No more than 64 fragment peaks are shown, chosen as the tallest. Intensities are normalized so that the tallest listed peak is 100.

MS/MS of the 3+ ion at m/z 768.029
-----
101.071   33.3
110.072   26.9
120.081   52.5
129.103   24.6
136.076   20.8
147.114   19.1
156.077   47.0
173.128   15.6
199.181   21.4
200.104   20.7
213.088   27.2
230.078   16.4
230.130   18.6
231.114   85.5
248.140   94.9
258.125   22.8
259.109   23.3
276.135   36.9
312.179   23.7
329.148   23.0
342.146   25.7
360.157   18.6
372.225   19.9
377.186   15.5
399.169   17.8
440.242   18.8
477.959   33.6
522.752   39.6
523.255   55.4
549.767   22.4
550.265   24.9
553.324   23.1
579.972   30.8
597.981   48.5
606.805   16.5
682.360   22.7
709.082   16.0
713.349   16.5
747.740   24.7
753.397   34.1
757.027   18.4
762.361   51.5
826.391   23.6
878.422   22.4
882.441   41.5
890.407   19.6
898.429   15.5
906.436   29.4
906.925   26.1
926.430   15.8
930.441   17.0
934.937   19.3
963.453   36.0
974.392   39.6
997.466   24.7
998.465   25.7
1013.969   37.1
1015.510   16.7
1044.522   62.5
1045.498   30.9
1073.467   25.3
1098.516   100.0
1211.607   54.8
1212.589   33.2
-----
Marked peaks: y1 = 156.077; y2 = 312.179; y3 = 440.242; y4 = 553.324; y5 = 682.360; y6 = 753.397; y7 = 882.441; y8 = 997.466; y9 = 1098.516; y9²⁺ = 549.767; y10 = 1211.607; y16²⁺ = 906.436; y17²⁺ = 934.937; y18²⁺ = 963.453; y19²⁺ = 1013.969; b2 = 276.135; b3 = 377.186; y17-NH3²⁺ = 926.430; b2-H2O = 258.125; b2-NH3 = 259.109; b3-NH3 = 360.157; b10-H2O = 974.392; b11-H2O = 1073.467; a1 = 101.071; a2 = 248.140; precursor-NH3³⁺ = 762.361; int(DN) = 230.078; int(DNV) = 329.148; Imm-H = 110.072; Imm-F = 120.081; y9²⁺+i = 550.265; y8+i = 998.465
Candidate: QFTGGGSQDNVITDEAELQRH
Posterior probability: 99%
Modified residues: none | Molecular formula: C95H148N30O37 | Monoisotopic mass: 2301.0622 Da | Matched intensity: 55% | Backbone bonds with an ion: 14 of 20 | Observed mass: 2301.065 Da | Specificity: one end was not made by the enzyme | Residues the ladder does not order: Q1-F2, G6-V11

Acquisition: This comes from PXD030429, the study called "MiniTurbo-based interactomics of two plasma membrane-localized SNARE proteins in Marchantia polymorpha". Derived from Marchantia polymorpha. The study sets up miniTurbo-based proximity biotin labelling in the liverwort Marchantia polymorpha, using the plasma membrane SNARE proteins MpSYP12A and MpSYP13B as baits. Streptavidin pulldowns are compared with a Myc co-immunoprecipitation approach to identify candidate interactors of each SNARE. Proteolytic enzyme: trypsin. The instrument was Q Exactive, and the fragmentation method was HCD.